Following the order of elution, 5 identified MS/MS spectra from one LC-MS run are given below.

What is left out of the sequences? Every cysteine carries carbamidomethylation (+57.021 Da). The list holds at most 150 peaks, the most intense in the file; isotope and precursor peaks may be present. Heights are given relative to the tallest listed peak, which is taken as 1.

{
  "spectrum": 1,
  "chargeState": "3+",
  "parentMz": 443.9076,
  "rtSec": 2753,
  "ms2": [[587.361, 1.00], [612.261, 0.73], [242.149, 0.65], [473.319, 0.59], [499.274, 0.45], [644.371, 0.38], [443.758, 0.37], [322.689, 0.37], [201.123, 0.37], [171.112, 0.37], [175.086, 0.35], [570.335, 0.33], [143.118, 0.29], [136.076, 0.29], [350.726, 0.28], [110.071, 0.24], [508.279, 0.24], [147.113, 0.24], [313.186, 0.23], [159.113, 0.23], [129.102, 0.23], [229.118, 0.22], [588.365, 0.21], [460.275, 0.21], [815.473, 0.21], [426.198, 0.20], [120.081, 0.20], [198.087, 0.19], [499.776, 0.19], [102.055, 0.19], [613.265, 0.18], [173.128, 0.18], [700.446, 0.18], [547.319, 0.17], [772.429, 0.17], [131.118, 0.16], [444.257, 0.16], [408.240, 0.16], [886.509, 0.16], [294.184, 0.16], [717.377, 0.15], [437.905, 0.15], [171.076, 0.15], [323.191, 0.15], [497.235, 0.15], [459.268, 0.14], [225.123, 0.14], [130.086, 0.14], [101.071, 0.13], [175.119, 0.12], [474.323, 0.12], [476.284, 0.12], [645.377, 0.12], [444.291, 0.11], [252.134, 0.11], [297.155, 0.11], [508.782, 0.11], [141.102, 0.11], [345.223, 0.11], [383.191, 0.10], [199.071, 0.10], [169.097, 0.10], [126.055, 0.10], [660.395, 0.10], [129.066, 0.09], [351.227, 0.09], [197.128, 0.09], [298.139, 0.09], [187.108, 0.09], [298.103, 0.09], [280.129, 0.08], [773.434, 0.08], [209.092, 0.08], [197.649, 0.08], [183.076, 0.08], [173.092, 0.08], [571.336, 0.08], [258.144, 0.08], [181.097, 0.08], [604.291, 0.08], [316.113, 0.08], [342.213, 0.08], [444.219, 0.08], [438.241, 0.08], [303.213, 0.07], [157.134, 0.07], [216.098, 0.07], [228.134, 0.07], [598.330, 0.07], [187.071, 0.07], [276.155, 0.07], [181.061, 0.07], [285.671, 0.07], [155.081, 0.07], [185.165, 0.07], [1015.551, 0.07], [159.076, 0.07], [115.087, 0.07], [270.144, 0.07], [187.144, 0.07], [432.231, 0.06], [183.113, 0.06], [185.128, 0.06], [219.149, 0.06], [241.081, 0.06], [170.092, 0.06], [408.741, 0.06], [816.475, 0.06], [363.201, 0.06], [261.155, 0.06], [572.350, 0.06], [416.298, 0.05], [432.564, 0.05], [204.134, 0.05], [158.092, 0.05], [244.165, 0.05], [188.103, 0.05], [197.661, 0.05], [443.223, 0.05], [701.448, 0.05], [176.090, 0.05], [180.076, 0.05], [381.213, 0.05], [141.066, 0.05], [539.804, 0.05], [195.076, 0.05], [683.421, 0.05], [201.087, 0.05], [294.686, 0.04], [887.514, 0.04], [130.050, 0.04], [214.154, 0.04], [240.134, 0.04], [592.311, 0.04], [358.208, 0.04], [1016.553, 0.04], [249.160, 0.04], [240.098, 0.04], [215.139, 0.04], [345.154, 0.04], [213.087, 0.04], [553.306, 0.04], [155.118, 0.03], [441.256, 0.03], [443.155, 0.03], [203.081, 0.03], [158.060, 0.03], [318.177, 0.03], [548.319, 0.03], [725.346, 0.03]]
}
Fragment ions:
mz,ion
147.113,y1 +K
303.213,y2 +R
416.298,y3 +L
473.319,y4 +G
587.361,y5 +N
294.184,y5(2+)
700.446,y6 +I
350.726,y6(2+)
815.473,y7 +D
408.240,y7(2+)
886.509,y8 +A
1015.551,y9 +E
508.279,y9(2+)
216.098,b2 +QS
592.311,b11(2+)
129.102,y1-H2O
130.086,y1-NH3
570.335,y5-NH3
285.671,y5-NH3(2+)
683.421,y6-NH3
342.213,y6-NH3(2+)
499.274,y9-H2O(2+)
198.087,b2-H2O
199.071,b2-NH3
297.155,b3-H2O
298.139,b3-NH3
426.198,b4-H2O
497.235,b5-H2O
612.261,b6-H2O
725.346,b7-H2O
101.071,a1
188.103,a2
437.905,p-H2O(3+)
298.103,internal EAD-H2O
316.113,internal EAD
441.256,internal NGLR
102.055,Imm-E
294.686,y5(2+) iso1
351.227,y6(2+) iso1
408.741,y7(2+) iso1
438.241,p-H2O(3+) iso1
474.323,y4 iso1
499.776,y9-H2O(2+) iso1
508.782,y9(2+) iso1
571.336,y5-NH3 iso1
588.365,y5 iso1
613.265,b6-H2O iso1
701.448,y6 iso1
816.475,y7 iso1
887.514,y8 iso1
1016.553,y9 iso1
Suggested sequence: QSVEADINGLRK
Assignment confidence: 99%
Residues whose order the peaks leave open: Q1-S2

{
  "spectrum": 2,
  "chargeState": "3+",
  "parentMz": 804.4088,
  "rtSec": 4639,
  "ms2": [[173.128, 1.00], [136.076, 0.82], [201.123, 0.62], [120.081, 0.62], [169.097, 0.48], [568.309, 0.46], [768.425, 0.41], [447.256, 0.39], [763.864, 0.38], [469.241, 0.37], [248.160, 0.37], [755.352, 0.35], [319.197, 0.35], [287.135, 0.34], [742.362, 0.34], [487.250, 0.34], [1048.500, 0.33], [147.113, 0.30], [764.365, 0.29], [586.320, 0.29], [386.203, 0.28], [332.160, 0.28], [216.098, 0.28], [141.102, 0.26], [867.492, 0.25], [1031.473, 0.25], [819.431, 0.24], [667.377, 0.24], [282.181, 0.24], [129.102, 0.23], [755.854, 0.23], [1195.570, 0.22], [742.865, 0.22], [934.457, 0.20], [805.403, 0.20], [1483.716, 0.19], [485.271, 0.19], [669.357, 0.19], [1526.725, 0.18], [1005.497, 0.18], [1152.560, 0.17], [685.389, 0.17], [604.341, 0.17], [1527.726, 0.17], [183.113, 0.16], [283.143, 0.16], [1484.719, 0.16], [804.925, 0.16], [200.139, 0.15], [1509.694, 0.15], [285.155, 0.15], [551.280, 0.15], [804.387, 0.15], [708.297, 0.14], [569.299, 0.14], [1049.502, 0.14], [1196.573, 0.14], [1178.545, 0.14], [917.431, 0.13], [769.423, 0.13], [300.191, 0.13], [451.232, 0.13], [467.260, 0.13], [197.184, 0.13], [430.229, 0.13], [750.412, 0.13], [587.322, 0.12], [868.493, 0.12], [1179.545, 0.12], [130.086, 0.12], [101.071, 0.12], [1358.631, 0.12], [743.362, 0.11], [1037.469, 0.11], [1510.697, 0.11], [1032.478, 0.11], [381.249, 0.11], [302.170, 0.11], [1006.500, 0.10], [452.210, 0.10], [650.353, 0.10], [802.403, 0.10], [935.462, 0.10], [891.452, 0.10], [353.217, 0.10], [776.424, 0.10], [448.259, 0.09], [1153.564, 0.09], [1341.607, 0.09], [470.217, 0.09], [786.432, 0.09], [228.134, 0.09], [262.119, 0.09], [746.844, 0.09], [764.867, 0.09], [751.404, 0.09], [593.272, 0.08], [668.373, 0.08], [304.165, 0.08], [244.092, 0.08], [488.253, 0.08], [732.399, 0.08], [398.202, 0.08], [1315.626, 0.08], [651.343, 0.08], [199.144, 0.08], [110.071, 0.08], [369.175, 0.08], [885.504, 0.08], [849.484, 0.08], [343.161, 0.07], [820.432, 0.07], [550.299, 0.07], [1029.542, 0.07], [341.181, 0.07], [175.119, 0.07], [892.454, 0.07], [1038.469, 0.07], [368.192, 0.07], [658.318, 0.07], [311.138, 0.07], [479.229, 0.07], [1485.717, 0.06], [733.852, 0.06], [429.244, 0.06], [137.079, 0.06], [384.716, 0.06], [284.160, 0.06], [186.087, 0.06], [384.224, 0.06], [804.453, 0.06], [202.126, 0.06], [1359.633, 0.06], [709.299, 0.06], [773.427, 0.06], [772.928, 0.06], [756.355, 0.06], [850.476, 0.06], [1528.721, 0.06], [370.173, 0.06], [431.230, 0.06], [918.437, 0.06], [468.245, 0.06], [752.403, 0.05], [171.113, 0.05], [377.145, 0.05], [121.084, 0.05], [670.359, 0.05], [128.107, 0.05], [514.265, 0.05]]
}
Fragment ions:
mz,ion
147.113,y1 +K
248.160,y2 +T
319.197,y3 +A
447.256,y4 +Q
604.341,y5 +R(+0.98)
732.399,y6 +Q
819.431,y7 +S
934.457,y8 +D
1048.500,y9 +N
1195.570,y10 +F
1358.631,y11 +Y
1526.725,y13 +PA
763.864,y13(2+)
201.123,b2 +TV
302.170,b3 +T
487.250,b5 +NA
586.320,b6 +V
685.389,b7 +V
786.432,b8 +T
885.504,b9 +V
129.102,y1-H2O
130.086,y1-NH3
429.244,y4-H2O
430.229,y4-NH3
802.403,y7-NH3
917.431,y8-NH3
1031.473,y9-NH3
1178.545,y10-NH3
1341.607,y11-NH3
1509.694,y13-NH3
755.352,y13-NH3(2+)
183.113,b2-H2O
284.160,b3-H2O
398.202,b4-H2O
469.241,b5-H2O
568.309,b6-H2O
667.377,b7-H2O
768.425,b8-H2O
867.492,b9-H2O
173.128,a2
141.102,internal PA-CO
169.097,internal PA
171.113,internal AV
186.087,internal NA
199.144,internal VV
216.098,internal TN
262.119,internal FN
282.181,internal VVT-H2O
283.143,internal YF-CO
285.155,internal NAV
287.135,internal TNA
300.191,internal VVT
311.138,internal YF
332.160,internal PAY
377.145,internal FND
384.224,internal NAVV
386.203,internal VTNA
431.230,internal VPAY
479.229,internal PAYF
593.272,internal PAYFN
708.297,internal PAYFND
101.071,Imm-Q
120.081,Imm-F
136.076,Imm-Y
121.084,Imm-F iso1
137.079,Imm-Y iso1
202.126,b2 iso1
448.259,y4 iso1
488.253,b5 iso1
587.322,b6 iso1
709.299,internal PAYFND iso1
755.854,y13-NH3(2+) iso1
756.355,y13-NH3(2+) iso2
764.365,y13(2+) iso1
764.867,y13(2+) iso2
769.423,b8-H2O iso1
820.432,y7 iso1
868.493,b9-H2O iso1
918.437,y8-NH3 iso1
935.462,y8 iso1
1032.478,y9-NH3 iso1
1049.502,y9 iso1
1179.545,y10-NH3 iso1
1196.573,y10 iso1
1359.633,y11 iso1
1510.697,y13-NH3 iso1
1527.726,y13 iso1
1528.721,y13 iso2
Suggested sequence: TVTNAVVTVPAYFNDSQR(+0.98)QATK
Assignment confidence: 95%
Residues whose order the peaks leave open: T1-V2, N4-A5, P10-A11

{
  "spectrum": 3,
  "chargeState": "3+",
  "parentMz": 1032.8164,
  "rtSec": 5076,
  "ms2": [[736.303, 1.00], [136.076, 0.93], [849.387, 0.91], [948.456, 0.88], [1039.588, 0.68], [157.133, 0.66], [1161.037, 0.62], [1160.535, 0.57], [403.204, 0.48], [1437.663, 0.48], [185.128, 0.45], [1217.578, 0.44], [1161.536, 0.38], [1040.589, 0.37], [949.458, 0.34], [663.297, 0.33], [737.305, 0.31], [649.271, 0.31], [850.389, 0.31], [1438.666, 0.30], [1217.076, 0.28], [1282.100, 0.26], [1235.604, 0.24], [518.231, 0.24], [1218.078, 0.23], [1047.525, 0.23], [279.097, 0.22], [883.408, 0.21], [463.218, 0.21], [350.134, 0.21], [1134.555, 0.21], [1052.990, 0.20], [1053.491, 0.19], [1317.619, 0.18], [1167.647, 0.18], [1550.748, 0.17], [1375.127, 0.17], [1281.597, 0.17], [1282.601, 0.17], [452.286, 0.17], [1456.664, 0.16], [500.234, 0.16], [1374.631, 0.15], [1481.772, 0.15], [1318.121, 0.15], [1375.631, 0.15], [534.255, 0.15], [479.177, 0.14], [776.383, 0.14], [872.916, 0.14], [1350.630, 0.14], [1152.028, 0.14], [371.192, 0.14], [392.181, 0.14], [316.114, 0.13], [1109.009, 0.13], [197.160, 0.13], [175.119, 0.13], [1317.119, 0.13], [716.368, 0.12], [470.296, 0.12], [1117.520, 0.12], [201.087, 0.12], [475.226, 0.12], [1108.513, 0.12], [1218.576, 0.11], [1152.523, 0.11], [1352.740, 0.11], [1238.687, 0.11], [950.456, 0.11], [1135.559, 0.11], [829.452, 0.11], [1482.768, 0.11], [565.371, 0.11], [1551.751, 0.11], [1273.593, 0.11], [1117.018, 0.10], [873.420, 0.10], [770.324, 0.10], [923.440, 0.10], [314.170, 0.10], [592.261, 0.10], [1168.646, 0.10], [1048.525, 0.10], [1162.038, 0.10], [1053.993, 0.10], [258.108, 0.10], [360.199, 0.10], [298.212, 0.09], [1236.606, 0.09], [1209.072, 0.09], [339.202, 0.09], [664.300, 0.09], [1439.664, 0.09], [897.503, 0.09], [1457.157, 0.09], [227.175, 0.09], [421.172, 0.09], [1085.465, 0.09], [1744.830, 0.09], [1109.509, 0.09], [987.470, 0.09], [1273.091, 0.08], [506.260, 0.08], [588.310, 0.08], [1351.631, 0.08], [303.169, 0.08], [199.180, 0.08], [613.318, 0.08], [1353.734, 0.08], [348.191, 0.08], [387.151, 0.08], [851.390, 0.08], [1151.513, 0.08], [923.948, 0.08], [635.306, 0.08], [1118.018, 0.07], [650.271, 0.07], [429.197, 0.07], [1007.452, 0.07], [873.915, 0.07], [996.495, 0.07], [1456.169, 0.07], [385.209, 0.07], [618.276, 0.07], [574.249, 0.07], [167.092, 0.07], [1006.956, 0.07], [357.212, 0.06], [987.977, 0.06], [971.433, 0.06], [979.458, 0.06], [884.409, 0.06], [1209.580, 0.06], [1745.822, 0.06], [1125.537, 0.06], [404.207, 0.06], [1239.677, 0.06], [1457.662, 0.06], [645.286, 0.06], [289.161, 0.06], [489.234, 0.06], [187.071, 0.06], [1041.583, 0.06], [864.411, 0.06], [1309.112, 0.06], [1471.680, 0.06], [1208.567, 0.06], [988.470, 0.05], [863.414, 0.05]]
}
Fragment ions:
mz,ion
175.119,y1 +R
289.161,y2 +N
403.204,y3 +N
518.231,y4 +D
649.271,y5 +M
736.303,y6 +S
849.387,y7 +L
948.456,y8 +V
1047.525,y9 +V
1134.555,y10 +S
1235.604,y11 +T
1350.630,y12 +D
1437.663,y13 +S
1550.748,y14 +I
1281.597,y23(2+)
314.170,internal AEL
316.114,internal DAE
350.134,internal YDA
392.181,internal LYD
429.197,internal DAEL
463.218,internal LYDA
479.177,internal YDAE
136.076,Imm-Y
404.207,y3 iso1
650.271,y5 iso1
737.305,y6 iso1
850.389,y7 iso1
851.390,y7 iso2
949.458,y8 iso1
950.456,y8 iso2
1048.525,y9 iso1
1135.559,y10 iso1
1236.606,y11 iso1
1282.100,y23(2+) iso1
1282.601,y23(2+) iso2
1351.631,y12 iso1
1438.666,y13 iso1
1439.664,y13 iso2
1551.751,y14 iso1
Suggested sequence: (+42.01)-TLYDAELSQMQSHISDTSVVLSMDNNR
Assignment confidence: 90%
Residues whose order the peaks leave open: T1-D4, A5-H13

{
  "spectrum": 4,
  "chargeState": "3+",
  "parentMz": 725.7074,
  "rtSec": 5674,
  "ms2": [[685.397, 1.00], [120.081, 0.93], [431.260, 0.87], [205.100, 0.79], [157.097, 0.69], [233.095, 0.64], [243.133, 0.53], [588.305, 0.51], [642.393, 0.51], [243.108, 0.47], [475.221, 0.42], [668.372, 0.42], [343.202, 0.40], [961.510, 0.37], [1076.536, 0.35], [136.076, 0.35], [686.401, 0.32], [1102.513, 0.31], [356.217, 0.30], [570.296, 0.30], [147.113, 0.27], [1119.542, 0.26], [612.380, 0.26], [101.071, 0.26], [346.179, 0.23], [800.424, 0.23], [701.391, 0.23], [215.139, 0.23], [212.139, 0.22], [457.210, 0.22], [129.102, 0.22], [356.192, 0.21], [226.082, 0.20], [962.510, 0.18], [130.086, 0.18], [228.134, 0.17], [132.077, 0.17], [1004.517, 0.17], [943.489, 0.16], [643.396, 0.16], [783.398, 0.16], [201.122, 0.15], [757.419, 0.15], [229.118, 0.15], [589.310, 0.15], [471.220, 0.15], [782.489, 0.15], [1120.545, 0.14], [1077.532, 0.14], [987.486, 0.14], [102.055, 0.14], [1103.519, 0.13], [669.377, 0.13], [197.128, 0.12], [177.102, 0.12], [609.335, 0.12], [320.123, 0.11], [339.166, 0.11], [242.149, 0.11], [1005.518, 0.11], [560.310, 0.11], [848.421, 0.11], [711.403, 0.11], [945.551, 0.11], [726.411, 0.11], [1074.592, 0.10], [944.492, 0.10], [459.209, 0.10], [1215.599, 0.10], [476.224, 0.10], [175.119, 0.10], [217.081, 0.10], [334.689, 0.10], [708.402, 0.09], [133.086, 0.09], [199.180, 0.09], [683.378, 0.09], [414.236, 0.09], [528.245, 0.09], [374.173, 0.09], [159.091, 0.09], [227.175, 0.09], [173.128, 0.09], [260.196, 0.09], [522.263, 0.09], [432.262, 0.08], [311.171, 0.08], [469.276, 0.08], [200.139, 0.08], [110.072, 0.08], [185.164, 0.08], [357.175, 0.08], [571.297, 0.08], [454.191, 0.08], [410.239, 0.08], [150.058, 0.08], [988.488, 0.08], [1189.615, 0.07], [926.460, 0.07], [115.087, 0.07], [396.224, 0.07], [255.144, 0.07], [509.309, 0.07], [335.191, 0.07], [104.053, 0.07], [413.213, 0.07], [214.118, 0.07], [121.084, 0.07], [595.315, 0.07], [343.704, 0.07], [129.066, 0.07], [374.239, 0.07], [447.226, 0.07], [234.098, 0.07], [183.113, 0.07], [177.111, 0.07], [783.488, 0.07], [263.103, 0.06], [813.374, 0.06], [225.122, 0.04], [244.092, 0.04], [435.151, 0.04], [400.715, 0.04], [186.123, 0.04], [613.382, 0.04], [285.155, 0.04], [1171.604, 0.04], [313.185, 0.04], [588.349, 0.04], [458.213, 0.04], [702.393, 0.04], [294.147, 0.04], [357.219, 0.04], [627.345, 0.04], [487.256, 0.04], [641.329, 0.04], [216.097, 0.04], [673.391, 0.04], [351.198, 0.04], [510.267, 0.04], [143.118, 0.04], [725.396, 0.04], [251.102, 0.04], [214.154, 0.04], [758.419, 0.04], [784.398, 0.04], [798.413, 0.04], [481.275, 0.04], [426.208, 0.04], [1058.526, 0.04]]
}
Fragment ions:
mz,ion
147.113,y1 +K
260.196,y2 +I
374.239,y3 +N
431.260,y4 +G
588.349,y5 +R(+0.98)
685.397,y6 +P
343.202,y6(2+)
800.424,y7 +D
400.715,y7(2+)
1004.517,y9 +GF
1119.542,y10 +D
233.095,b2 +TM
346.179,b3 +L
475.221,b4 +E
588.305,b5 +L
701.391,b6 +I
943.489,b8 +NQ
1171.604,b10 +LD
129.102,y1-H2O
130.086,y1-NH3
414.236,y4-NH3
668.372,y6-NH3
334.689,y6-NH3(2+)
783.398,y7-NH3
987.486,y9-NH3
1102.513,y10-NH3
1215.599,y11-NH3
457.210,b4-H2O
570.296,b5-H2O
683.378,b6-H2O
798.413,b7-NH3
926.460,b8-NH3
205.100,a2
447.226,a4
560.310,a5
673.391,a6
199.180,internal LI-CO
200.139,internal IN-CO
201.122,internal LD-CO
214.154,internal QL-CO
215.139,internal LE-CO
225.122,internal LE-H2O
227.175,internal LI
228.134,internal IN
229.118,internal LD
242.149,internal QL
243.108,internal NQ
243.133,internal LE
255.144,internal PR(+0.98)
263.103,internal FD
285.155,internal GNI
320.123,internal DGF
356.192,internal INQ
356.217,internal LEL
357.175,internal QLD
374.173,internal MLE
426.208,internal PR(+0.98)GN
435.151,internal DGFD
469.276,internal LINQ
471.220,internal NQLD
487.256,internal MLEL
101.071,Imm-Q
102.055,Imm-E
104.053,Imm-M
120.081,Imm-F
121.084,Imm-F iso1
234.098,b2 iso1
335.191,y6-NH3(2+) iso1
343.704,y6(2+) iso1
357.219,internal LEL iso1
432.262,y4 iso1
458.213,b4-H2O iso1
476.224,b4 iso1
571.297,b5-H2O iso1
589.310,b5 iso1
669.377,y6-NH3 iso1
686.401,y6 iso1
702.393,b6 iso1
784.398,y7-NH3 iso1
944.492,b8 iso1
988.488,y9-NH3 iso1
1005.518,y9 iso1
1103.519,y10-NH3 iso1
1120.545,y10 iso1
Suggested sequence: TMLELINQLDGFDPR(+0.98)GNIK
Assignment confidence: 98%
Residues whose order the peaks leave open: T1-M2, N7-Q8, G11-F12

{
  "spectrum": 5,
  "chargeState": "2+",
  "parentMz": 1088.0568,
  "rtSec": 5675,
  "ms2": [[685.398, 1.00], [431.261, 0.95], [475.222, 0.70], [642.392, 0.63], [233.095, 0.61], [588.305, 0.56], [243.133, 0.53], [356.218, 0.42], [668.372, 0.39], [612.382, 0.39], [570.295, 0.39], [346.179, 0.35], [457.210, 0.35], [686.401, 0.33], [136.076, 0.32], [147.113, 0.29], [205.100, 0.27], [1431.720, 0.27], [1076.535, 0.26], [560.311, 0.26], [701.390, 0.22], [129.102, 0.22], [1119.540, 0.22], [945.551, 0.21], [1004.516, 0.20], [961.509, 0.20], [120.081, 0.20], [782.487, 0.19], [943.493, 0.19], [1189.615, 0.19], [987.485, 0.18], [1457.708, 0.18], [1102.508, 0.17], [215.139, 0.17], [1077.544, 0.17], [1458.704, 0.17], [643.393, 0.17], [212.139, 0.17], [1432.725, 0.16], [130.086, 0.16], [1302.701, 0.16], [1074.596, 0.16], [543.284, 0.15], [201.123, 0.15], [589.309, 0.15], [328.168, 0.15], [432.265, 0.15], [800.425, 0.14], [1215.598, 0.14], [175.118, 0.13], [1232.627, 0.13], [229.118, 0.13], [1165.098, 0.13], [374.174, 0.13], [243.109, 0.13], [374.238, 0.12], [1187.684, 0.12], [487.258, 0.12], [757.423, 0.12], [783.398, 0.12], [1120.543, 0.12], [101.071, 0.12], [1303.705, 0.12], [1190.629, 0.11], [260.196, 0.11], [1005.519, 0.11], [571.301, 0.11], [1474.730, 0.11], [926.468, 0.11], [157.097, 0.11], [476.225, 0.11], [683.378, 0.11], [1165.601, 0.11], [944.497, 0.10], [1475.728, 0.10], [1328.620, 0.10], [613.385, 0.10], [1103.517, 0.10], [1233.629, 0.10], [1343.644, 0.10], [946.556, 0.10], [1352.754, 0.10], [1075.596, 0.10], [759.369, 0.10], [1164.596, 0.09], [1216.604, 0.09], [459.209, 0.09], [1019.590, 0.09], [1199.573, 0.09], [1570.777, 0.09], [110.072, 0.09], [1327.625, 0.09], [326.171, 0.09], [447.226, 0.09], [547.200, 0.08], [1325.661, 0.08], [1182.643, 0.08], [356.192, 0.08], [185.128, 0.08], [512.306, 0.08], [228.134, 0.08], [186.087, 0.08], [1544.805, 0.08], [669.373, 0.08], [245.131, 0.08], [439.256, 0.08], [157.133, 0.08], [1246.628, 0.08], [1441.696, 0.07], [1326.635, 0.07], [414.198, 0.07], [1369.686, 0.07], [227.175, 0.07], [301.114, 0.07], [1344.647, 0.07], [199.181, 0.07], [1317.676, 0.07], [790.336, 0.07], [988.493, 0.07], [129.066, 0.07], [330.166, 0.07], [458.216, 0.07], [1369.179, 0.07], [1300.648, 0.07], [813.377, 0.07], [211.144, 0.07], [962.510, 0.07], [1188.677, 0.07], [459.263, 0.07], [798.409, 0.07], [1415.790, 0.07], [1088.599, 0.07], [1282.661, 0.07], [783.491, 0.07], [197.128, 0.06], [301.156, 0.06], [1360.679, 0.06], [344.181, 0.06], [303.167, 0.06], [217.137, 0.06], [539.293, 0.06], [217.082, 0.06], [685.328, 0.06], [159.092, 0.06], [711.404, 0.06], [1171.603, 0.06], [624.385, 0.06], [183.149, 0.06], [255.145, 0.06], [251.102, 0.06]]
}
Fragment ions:
mz,ion
147.113,y1 +K
260.196,y2 +I
374.238,y3 +N
431.261,y4 +G
685.398,y6 +PR(+0.98)
800.425,y7 +D
1004.516,y9 +GF
1119.540,y10 +D
1232.627,y11 +L
1360.679,y12 +Q
1474.730,y13 +N
233.095,b2 +TM
346.179,b3 +L
475.222,b4 +E
588.305,b5 +L
701.390,b6 +I
943.493,b8 +NQ
1171.603,b10 +LD
129.102,y1-H2O
130.086,y1-NH3
668.372,y6-NH3
783.398,y7-NH3
987.485,y9-NH3
1102.508,y10-NH3
1215.598,y11-NH3
1457.708,y13-NH3
1570.777,y14-NH3
328.168,b3-H2O
457.210,b4-H2O
570.295,b5-H2O
683.378,b6-H2O
798.409,b7-NH3
926.468,b8-NH3
205.100,a2
447.226,a4
560.311,a5
199.181,internal LI-CO
201.123,internal LD-CO
215.139,internal LE-CO
217.137,internal ML-CO
227.175,internal LI
228.134,internal IN
229.118,internal LD
243.109,internal NQ
243.133,internal LE
245.131,internal ML
255.145,internal PR(+0.98)
356.192,internal INQ
356.218,internal LEL
374.174,internal MLE
414.198,internal QLDG
487.258,internal MLEL
539.293,internal PR(+0.98)GNI
101.071,Imm-Q
120.081,Imm-F
432.265,y4 iso1
458.216,b4-H2O iso1
476.225,b4 iso1
571.301,b5-H2O iso1
589.309,b5 iso1
669.373,y6-NH3 iso1
686.401,y6 iso1
944.497,b8 iso1
988.493,y9-NH3 iso1
1005.519,y9 iso1
1103.517,y10-NH3 iso1
1120.543,y10 iso1
1216.604,y11-NH3 iso1
1233.629,y11 iso1
1458.704,y13-NH3 iso1
1475.728,y13 iso1
Suggested sequence: TMLELINQLDGFDPR(+0.98)GNIK
Assignment confidence: 95%
Residues whose order the peaks leave open: T1-M2, G11-F12, P14-R15

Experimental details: The sample analysed here came from Homo sapiens. Recorded for this sample: material: saliva; clinical group: healthy; fraction: 7. Enzyme used for proteolysis: trypsin. The method of fragmentation was HCD.